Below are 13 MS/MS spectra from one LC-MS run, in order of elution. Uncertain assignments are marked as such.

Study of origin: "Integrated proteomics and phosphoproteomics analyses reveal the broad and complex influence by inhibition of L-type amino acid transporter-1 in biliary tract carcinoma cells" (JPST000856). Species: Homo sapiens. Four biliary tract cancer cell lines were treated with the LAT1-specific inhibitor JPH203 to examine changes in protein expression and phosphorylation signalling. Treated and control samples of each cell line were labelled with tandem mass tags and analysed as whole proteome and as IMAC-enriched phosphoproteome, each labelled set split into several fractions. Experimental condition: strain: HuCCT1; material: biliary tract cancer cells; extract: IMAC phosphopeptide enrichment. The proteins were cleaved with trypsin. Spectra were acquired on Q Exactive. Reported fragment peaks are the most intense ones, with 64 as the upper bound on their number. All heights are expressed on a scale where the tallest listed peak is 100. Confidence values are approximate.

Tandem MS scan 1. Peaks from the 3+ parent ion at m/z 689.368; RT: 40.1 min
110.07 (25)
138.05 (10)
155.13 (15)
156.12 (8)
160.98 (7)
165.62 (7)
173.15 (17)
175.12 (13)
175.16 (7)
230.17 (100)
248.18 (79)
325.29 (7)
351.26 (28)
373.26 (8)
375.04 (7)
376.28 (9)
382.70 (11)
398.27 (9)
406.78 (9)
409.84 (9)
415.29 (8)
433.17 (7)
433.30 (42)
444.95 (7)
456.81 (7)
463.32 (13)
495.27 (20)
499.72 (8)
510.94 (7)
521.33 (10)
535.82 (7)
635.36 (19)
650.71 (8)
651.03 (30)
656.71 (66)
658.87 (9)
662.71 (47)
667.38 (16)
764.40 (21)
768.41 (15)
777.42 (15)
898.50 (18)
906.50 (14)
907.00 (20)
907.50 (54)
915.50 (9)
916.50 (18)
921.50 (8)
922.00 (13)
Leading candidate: (+229.16)-K(+229.16)RS(+79.97)QTYESDGK(+229.16) (very likely, 90%); else (+229.16)-K(+229.16)RSQT(+79.97)YESDGK(+229.16) (long shot, 5%)
Share of listed intensity explained: 35%; Species: Homo sapiens; Precursor neutral mass: 2065.082 Da
Assignments for the first candidate: {"230.17": "tag ion", "376.28": "y1", "382.70": "y5++", "406.78": "b3-H3PO4++", "433.30": "y2", "521.33": "b5-H3PO4++", "635.36": "y4", "656.71": "precursor-H3PO4+++", "667.38": "b7-H3PO4++", "764.40": "y5", "768.41": "b9-H3PO4++"}

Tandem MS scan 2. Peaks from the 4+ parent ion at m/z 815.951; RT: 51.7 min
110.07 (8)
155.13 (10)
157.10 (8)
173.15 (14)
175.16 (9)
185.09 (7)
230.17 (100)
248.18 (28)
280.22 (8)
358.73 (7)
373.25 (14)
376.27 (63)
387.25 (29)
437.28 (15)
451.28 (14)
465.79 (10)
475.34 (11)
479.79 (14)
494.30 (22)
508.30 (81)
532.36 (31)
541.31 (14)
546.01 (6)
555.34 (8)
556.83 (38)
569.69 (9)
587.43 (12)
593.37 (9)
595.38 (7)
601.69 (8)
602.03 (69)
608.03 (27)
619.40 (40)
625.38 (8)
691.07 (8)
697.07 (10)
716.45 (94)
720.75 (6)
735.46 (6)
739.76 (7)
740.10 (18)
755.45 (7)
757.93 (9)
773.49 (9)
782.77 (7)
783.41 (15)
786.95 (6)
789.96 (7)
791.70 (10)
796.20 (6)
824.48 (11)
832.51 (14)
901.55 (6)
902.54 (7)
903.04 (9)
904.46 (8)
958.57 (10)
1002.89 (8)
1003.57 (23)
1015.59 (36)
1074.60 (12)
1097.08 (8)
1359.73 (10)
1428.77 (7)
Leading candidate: (+229.16)-K(+229.16)GEQGGPPPK(+229.16)AS(+79.97)PSTAGETPSGVK(+229.16) (near certain, 98%)
Share of listed intensity explained: 60%; Species: Homo sapiens; Precursor neutral mass: 3259.775 Da
Assignments: {"157.10": "int(GV)", "185.09": "int(PS)", "230.17": "tag ion", "358.73": "y5++", "376.27": "y1", "387.25": "b3++", "451.28": "b4++", "475.34": "y2", "479.79": "b5++", "508.30": "b6++", "532.36": "y3", "555.34": "b10+++", "556.83": "b7++", "587.43": "b1", "619.40": "y4", "716.45": "y5", "773.49": "b3", "832.51": "b10++", "901.55": "b4", "902.54": "b12-H3PO4++", "903.04": "b12-H3PO4++ 13C", "958.57": "b5", "1003.57": "y8", "1015.59": "b6", "1074.60": "y9", "1359.73": "y12"}

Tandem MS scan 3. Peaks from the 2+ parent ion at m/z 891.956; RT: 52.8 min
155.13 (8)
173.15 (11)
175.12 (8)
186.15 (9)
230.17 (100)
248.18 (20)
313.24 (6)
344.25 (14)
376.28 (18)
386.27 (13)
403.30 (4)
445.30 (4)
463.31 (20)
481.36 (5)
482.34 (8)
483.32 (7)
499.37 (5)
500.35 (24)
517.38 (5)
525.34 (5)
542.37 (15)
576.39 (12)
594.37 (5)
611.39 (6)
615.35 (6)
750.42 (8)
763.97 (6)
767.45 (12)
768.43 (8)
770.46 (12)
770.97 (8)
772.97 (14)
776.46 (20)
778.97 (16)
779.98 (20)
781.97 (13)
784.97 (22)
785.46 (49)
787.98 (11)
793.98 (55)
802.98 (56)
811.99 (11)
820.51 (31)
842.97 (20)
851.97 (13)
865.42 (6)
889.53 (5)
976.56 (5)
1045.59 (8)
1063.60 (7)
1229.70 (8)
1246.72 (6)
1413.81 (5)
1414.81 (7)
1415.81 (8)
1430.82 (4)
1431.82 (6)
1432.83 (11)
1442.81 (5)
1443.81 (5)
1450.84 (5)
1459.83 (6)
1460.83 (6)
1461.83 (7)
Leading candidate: (+229.16)-RRS(+79.97)SS(+79.97)PFLSK(+229.16) (likely, 70%); else (+229.16)-RRSS(+79.97)S(+79.97)PFLSK(+229.16) (long shot, 20%); else (+229.16)-RRS(+79.97)S(+79.97)SPFLSK(+229.16) (long shot, 10%)
Species: Homo sapiens; Precursor neutral mass: 1781.897 Da
Assignments for the first candidate: {"230.17": "tag ion", "376.28": "y1", "386.27": "b1", "445.30": "y2-H2O", "463.31": "y2", "525.34": "b2-NH3", "542.37": "b2", "576.39": "y3", "611.39": "b3-H3PO4", "820.51": "y5", "842.97": "precursor-H3PO4++", "865.42": "b5-H3PO4", "889.53": "y6-H3PO4", "976.56": "y7-H3PO4"}

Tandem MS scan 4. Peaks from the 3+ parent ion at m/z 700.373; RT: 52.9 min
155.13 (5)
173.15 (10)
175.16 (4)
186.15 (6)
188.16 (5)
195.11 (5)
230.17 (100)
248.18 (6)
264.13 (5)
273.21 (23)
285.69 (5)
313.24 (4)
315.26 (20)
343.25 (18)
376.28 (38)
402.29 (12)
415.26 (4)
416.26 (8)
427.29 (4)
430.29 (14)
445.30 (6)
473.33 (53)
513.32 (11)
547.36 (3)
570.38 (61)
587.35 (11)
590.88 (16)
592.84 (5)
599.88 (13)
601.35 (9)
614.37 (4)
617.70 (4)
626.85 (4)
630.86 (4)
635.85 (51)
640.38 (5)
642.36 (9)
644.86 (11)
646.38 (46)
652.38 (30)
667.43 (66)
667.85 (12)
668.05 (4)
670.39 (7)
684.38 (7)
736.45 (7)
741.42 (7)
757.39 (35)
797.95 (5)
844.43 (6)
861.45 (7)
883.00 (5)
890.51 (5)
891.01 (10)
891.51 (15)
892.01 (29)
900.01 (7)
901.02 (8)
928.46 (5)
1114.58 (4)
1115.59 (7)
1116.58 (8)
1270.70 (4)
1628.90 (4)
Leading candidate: (+229.16)-LSM(+15.99)EDSK(+229.16)S(+79.97)PPPK(+229.16) (near certain, 98%)
Share of listed intensity explained: 54%; Species: Homo sapiens; Precursor neutral mass: 2098.097 Da
Assignments: {"230.17": "tag ion", "285.69": "y3++", "315.26": "a1", "343.25": "b1", "376.28": "y1", "402.29": "a2", "430.29": "b2", "473.33": "y2", "513.32": "b3-CH4SO", "547.36": "y6-H3PO4++", "570.38": "y3", "587.35": "y6-H2O++", "590.88": "y7-H3PO4++", "630.86": "y7-H2O++", "642.36": "b4-CH4SO", "667.43": "y4", "667.85": "b8-H3PO4++", "736.45": "y5-H3PO4", "757.39": "b5-CH4SO", "844.43": "b6-CH4SO"}

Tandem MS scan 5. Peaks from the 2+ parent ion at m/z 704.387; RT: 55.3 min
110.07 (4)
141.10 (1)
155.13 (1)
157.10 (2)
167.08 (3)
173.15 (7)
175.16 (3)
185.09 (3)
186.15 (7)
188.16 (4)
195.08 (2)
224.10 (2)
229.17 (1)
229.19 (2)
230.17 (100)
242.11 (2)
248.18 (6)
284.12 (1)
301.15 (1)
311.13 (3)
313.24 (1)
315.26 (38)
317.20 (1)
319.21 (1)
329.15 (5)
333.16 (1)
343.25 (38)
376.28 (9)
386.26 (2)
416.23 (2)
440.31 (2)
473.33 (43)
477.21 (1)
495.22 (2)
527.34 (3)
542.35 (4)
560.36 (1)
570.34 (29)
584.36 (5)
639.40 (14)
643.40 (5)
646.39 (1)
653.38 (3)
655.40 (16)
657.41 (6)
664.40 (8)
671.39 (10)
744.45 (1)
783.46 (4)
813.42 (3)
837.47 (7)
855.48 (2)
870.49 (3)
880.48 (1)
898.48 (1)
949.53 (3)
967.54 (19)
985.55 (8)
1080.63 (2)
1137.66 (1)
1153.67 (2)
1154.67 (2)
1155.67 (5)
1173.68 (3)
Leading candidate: (+229.16)-LPSGSPS(+79.97)PK(+229.16) (toss-up, 55%); else (+229.16)-LPSGS(+79.97)PSPK(+229.16) (toss-up, 40%)
Species: Homo sapiens; Precursor neutral mass: 1406.759 Da
Assignments for the first candidate: {"157.10": "int(PS-CO)", "167.08": "int(PS-H2O)", "185.09": "int(PS)", "224.10": "int(PSG-H2O)", "230.17": "tag ion", "242.11": "int(PSG)", "315.26": "a1", "329.15": "int(PSGS)", "343.25": "b1", "376.28": "y1", "440.31": "b2", "473.33": "y2", "527.34": "b3", "542.35": "y3-H3PO4", "584.36": "b4", "639.40": "y4-H3PO4", "643.40": "a5", "653.38": "b5-H2O", "655.40": "precursor-H3PO4++", "671.39": "b5", "783.46": "y6-H3PO4", "837.47": "b7-H3PO4", "870.49": "y7-H3PO4", "967.54": "y8-H3PO4"}

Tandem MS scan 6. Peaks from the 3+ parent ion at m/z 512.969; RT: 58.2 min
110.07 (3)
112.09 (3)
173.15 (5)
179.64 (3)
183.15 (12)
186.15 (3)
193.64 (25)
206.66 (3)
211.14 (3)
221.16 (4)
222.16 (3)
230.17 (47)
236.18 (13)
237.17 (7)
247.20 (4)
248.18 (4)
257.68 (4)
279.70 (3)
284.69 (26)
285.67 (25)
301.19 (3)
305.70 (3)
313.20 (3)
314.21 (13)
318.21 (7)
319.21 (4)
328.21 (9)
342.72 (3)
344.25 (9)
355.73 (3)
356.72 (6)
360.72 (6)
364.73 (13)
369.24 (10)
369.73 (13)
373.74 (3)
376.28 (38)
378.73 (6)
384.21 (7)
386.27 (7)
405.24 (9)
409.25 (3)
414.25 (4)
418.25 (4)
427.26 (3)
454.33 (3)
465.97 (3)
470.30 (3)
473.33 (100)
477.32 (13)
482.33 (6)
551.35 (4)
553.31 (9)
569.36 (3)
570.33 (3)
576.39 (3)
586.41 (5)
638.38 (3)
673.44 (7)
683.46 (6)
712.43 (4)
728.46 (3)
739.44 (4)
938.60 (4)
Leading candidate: (+229.16)-RLS(+79.97)STPLPK(+229.16) (very likely, 90%); else (+229.16)-RLSS(+79.97)TPLPK(+229.16) (long shot, 10%)
Share of listed intensity explained: 53%; Species: Homo sapiens; Precursor neutral mass: 1535.885 Da
Assignments for the first candidate: {"112.09": "immonium R-NH3", "183.15": "int(PL-CO)", "193.64": "b1++", "211.14": "int(PL)", "230.17": "tag ion", "237.17": "y2++", "284.69": "b3-H3PO4++", "328.21": "b4-H3PO4++", "376.28": "y1", "378.73": "b5-H3PO4++", "386.27": "b1", "409.25": "int(TPLP)", "427.26": "b6-H3PO4++", "473.33": "y2", "482.33": "b2-NH3", "586.41": "y3", "683.46": "y4"}

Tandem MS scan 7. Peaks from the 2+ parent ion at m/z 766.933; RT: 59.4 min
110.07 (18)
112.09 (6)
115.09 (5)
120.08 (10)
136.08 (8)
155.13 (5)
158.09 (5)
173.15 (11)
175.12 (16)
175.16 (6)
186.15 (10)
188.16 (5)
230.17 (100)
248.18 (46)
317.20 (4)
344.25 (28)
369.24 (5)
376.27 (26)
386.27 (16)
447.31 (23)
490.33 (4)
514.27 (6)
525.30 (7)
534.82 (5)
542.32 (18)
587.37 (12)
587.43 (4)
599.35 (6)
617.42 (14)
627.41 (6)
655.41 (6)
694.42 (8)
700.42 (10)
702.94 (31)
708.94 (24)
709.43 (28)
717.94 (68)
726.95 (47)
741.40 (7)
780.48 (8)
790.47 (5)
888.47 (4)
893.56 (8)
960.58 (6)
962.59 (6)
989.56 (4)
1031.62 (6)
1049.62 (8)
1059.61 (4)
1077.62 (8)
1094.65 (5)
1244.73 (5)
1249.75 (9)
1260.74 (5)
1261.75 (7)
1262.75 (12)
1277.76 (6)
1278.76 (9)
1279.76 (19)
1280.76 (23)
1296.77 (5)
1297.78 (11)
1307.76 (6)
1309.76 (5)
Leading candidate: (+229.16)-RSS(+79.97)LYGIAK(+229.16) (very likely, 85%); else (+229.16)-RS(+79.97)SLYGIAK(+229.16) (long shot, 10%)
Share of listed intensity explained: 37%; Species: Homo sapiens; Precursor neutral mass: 1531.851 Da
Assignments for the first candidate: {"112.09": "immonium R-NH3", "136.08": "immonium Y", "230.17": "tag ion", "376.27": "y1", "386.27": "b1", "447.31": "y2", "542.32": "b3-H3PO4", "617.42": "y4", "655.41": "b4-H3PO4", "717.94": "precursor-H3PO4++", "780.48": "y5", "893.56": "y6", "962.59": "y7-H3PO4", "1049.62": "y8-H3PO4", "1059.61": "b8-H3PO4"}

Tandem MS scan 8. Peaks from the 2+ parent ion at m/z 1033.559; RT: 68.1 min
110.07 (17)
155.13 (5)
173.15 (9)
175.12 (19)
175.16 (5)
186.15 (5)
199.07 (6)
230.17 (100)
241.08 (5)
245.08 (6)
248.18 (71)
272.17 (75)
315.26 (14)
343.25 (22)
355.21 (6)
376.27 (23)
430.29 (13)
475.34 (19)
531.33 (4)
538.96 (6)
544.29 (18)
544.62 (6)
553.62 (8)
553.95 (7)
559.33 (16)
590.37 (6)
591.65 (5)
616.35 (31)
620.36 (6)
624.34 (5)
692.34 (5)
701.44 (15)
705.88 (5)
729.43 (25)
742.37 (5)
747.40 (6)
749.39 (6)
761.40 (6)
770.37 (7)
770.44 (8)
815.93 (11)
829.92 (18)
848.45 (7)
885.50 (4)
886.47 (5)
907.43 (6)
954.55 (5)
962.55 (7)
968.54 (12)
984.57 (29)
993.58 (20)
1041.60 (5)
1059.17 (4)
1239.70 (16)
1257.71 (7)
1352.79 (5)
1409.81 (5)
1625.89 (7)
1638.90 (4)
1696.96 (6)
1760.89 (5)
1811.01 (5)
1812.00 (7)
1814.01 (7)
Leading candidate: (+229.16)-ISEGLPTPTK(+229.16)MT(+79.97)PR (very likely, 90%); else (+229.16)-ISEGLPT(+79.97)PTK(+229.16)MTPR (long shot, 5%)
Share of listed intensity explained: 51%; Species: Homo sapiens; Precursor neutral mass: 2065.103 Da
Assignments for the first candidate: {"175.12": "y1", "230.17": "tag ion", "272.17": "y2", "315.26": "a1", "343.25": "b1", "355.21": "y3-H3PO4", "430.29": "b2", "531.33": "a3", "559.33": "b3", "616.35": "b4", "620.36": "y9-H3PO4++", "701.44": "a5", "729.43": "b5", "885.50": "int(PTPTK(+229.16)M)", "984.57": "precursor-H3PO4++", "1041.60": "y7-H3PO4", "1239.70": "y9-H3PO4", "1352.79": "y10-H3PO4", "1409.81": "y11-H3PO4", "1625.89": "y13-H3PO4", "1696.96": "b12-H3PO4"}

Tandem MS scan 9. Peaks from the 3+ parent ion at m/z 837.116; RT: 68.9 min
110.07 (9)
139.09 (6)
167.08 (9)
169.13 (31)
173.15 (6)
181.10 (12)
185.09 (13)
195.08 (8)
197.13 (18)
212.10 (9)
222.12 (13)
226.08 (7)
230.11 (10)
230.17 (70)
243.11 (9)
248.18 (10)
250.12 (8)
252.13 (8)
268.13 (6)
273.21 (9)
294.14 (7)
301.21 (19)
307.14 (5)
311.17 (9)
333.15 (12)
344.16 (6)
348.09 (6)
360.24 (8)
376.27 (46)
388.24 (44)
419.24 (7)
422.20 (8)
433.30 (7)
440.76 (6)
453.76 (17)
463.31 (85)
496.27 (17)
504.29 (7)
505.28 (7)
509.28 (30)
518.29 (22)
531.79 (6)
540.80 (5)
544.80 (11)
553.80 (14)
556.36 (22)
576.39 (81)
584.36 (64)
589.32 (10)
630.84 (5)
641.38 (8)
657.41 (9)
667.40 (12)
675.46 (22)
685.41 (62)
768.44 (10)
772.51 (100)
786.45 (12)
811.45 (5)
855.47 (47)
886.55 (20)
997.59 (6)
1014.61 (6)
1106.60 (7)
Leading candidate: (+229.16)-ASPVTTS(+79.97)PTAATTQNPVLSK(+229.16) (very likely, 95%)
Share of listed intensity explained: 73%; Species: Homo sapiens; Precursor neutral mass: 2508.326 Da
Assignments: {"167.08": "int(SP-H2O)", "169.13": "int(PV-CO)", "185.09": "int(SP)", "197.13": "int(PV)", "212.10": "int(NP)", "230.11": "int(TQ)", "230.17": "tag ion", "243.11": "int(QN)", "273.21": "a1", "301.21": "b1", "311.17": "int(NPV)", "344.16": "int(TQN)", "360.24": "a2", "376.27": "y1", "388.24": "b2", "463.31": "y2", "556.36": "a4", "576.39": "y3", "584.36": "b4", "657.41": "a5", "667.40": "b5-H2O", "675.46": "y4", "685.41": "b5", "768.44": "b6-H2O", "772.51": "y5", "786.45": "b6", "855.47": "b7-H3PO4", "886.55": "y6", "997.59": "y7-NH3", "1014.61": "y7"}

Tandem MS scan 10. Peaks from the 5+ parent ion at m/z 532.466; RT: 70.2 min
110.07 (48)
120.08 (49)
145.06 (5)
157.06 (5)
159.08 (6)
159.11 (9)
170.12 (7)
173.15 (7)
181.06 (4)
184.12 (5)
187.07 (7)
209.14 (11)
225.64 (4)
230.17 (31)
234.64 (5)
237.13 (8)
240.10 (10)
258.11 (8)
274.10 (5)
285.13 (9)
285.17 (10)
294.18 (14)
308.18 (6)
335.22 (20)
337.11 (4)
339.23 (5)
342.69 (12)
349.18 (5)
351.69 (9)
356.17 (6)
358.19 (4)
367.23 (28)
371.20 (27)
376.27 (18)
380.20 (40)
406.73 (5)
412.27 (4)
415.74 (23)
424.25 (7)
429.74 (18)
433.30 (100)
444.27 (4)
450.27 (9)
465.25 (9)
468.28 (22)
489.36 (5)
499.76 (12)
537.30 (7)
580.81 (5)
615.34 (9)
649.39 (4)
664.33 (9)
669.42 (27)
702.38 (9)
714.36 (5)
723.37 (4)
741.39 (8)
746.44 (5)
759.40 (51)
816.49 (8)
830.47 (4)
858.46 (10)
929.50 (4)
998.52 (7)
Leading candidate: (+229.16)-HTFSGVAS(+79.97)VESSSGEAFHVGK(+229.16) (likely, 75%); else (+229.16)-HTFSGVASVESS(+79.97)SGEAFHVGK(+229.16) (long shot, 10%); else (+229.16)-HTFSGVASVES(+79.97)SSGEAFHVGK(+229.16) (long shot, 10%)
Species: Bos taurus; Precursor neutral mass: 2657.294 Da
Assignments for the first candidate: {"110.07": "immonium H", "120.08": "immonium F", "145.06": "int(SG)", "159.08": "int(GE-CO)", "184.12": "b1++", "187.07": "int(GE)", "209.14": "int(HV-CO)", "225.64": "b2-H2O++", "230.17": "tag ion", "234.64": "b2++", "237.13": "int(HV)", "240.10": "int(GEA-H2O)", "258.11": "int(GEA)", "274.10": "int(SGE)", "285.13": "int(FH)", "308.18": "b3++", "335.22": "y4++", "339.23": "a1", "342.69": "b4-H2O++", "351.69": "b4++", "356.17": "int(AFH)", "367.23": "b1", "371.20": "b5-H2O++", "376.27": "y1", "380.20": "b5++", "429.74": "b6++", "433.30": "y2", "444.27": "y6++", "450.27": "b2-H2O", "465.25": "b7++", "468.28": "b2", "499.76": "b8-H3PO4++", "537.30": "y8++", "580.81": "y9++", "615.34": "b3", "669.42": "y4", "702.38": "b4", "723.37": "y12-H2O++", "741.39": "b5-H2O", "759.40": "b5", "816.49": "y5", "830.47": "a6", "858.46": "b6", "929.50": "b7", "998.52": "b8-H3PO4"}

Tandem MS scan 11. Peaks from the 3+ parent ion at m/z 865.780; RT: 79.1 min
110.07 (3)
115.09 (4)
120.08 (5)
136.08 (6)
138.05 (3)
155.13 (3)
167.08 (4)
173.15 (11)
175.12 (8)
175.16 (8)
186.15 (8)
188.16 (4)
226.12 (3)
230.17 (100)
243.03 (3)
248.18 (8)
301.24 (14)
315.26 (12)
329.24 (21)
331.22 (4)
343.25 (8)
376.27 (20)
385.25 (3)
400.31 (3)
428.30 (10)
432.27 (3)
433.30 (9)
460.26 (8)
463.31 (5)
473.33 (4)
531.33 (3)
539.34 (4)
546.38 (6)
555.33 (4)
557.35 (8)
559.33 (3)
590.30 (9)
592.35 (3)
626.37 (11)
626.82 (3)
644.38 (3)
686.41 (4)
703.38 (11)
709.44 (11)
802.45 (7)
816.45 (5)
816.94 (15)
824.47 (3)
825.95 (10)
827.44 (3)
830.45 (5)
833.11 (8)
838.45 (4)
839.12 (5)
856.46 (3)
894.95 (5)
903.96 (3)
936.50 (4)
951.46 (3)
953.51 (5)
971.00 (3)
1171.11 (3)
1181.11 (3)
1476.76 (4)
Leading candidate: (+229.16)-VVES(+79.97)PDFSK(+229.16)DEDYLGK(+229.16) (very likely, 85%); else (+229.16)-VVESPDFS(+79.97)K(+229.16)DEDYLGK(+229.16) (long shot, 15%)
Share of listed intensity explained: 54%; Species: Homo sapiens; Precursor neutral mass: 2594.318 Da
Assignments for the first candidate: {"120.08": "immonium F", "136.08": "immonium Y", "230.17": "tag ion", "301.24": "a1", "329.24": "b1", "376.27": "y1", "400.31": "a2", "428.30": "b2", "433.30": "y2", "539.34": "b3-H2O", "546.38": "y3", "557.35": "b3", "626.37": "b4-H3PO4", "709.44": "y4", "824.47": "y5", "830.45": "y10++", "833.11": "precursor-H3PO4+++", "838.45": "b6-H3PO4", "894.95": "b12-H3PO4++", "936.50": "y12++", "953.51": "y6", "971.00": "y13-H3PO4++"}

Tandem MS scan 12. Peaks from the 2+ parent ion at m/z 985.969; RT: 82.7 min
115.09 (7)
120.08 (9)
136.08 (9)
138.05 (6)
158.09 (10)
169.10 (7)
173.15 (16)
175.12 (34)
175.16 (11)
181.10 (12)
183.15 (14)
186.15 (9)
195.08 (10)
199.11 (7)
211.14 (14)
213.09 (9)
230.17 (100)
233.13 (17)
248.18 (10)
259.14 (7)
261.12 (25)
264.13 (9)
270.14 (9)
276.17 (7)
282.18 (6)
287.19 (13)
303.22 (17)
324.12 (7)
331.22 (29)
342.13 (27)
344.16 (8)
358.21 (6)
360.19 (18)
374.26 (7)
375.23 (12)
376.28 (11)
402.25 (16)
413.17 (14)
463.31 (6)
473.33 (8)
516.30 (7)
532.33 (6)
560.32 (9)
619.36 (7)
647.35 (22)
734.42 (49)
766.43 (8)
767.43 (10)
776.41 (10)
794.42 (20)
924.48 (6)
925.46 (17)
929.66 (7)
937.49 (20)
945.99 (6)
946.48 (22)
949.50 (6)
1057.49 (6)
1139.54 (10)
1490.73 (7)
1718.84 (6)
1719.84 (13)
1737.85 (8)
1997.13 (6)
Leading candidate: (+229.16)-TAGTSFMMT(+79.97)PYVVTR (near certain, 99%)
Share of listed intensity explained: 51%; Precursor neutral mass: 1969.923 Da
Assignments: {"120.08": "immonium F", "136.08": "immonium Y", "158.09": "y1-NH3", "175.12": "y1", "230.17": "tag ion", "259.14": "y2-NH3", "276.17": "y2", "303.22": "a1", "331.22": "b1", "358.21": "y3-NH3", "360.19": "int(PYV)", "374.26": "a2", "375.23": "y3", "402.25": "b2", "532.33": "a4", "560.32": "b4", "619.36": "y5-H2O", "647.35": "b5", "734.42": "y6", "766.43": "a6", "776.41": "b6-H2O", "794.42": "b6", "925.46": "b7", "1139.54": "b9-H3PO4"}

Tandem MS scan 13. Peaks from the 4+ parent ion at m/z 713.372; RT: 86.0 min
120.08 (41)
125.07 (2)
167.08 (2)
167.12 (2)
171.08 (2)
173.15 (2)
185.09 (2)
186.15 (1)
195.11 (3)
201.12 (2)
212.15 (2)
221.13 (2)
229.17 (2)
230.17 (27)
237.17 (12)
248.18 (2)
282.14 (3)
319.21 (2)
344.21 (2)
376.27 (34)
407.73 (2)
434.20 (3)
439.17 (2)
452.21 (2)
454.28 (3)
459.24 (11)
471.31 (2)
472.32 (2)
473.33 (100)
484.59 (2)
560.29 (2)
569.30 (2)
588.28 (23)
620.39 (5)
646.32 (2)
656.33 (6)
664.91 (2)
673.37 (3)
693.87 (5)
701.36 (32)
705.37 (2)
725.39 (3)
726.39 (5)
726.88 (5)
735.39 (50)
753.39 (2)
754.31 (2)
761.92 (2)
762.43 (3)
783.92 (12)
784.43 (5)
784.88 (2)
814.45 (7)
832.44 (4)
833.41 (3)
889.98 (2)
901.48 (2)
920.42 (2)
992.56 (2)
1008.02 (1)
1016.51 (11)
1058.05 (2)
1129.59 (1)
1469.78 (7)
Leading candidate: (+229.16)-NDELLSDLTRT(+79.97)PPPPSSTFPK(+229.16) (near certain, 98%)
Share of listed intensity explained: 83%; Species: Homo sapiens; Precursor neutral mass: 2849.459 Da
Assignments: {"120.08": "immonium F", "167.08": "int(PS-H2O)", "167.12": "int(PP-CO)", "185.09": "int(PS)", "195.11": "int(PP)", "201.12": "int(LS)", "230.17": "tag ion", "237.17": "y2++", "282.14": "int(PPS)", "344.21": "b1", "376.27": "y1", "439.17": "int(TRT(+79.97))", "459.24": "b2", "473.33": "y2", "560.29": "a3", "588.28": "b3", "620.39": "y3", "673.37": "a4", "693.87": "b10++", "701.36": "b4", "735.39": "b11-H3PO4++", "783.92": "b12-H3PO4++", "814.45": "b5", "832.44": "b13-H3PO4++", "901.48": "b6", "992.56": "y7", "1016.51": "b7", "1129.59": "b8", "1469.78": "b11-H3PO4"}